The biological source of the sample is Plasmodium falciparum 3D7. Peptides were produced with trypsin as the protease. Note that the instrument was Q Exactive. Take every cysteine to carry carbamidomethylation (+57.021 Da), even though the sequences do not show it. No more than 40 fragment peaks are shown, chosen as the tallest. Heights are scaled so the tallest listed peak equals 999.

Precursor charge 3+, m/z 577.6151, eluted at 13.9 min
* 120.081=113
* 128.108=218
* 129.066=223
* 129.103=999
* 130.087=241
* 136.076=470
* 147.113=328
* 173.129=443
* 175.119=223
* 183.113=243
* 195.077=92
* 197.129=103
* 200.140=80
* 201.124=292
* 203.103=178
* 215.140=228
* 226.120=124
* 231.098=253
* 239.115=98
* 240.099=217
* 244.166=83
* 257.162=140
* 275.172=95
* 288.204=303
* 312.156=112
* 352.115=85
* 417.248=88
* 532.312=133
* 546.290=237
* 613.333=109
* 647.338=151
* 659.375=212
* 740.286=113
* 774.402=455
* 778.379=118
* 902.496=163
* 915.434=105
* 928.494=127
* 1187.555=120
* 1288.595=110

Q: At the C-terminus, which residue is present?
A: R = arginine.

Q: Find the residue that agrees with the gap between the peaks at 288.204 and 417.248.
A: Between the peaks lies a gap of 129.044, matching glutamate (E), for which the residue mass is 129.043.

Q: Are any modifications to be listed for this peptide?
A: Negative.

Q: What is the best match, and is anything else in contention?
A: QQEEENAKDIEEIR
Probability correct: 90%

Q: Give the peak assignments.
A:
y1: 175.119
y2: 288.204
y3: 417.248
y4: 546.290
y5: 659.375
y6: 774.402
y7: 902.496
b2-H2O: 239.115
b2-NH3: 240.099
b6-H2O: 740.286

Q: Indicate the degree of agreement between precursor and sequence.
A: The error is +6.7 ppm, given a calculated m/z of 577.6112.

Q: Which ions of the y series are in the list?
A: y1, y2, y3, y4, y5, y6 and y7.

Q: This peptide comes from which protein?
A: Mature parasite-infected erythrocyte surface antigen (PF3D7_0500800, Q8I492), residues 147 to 160.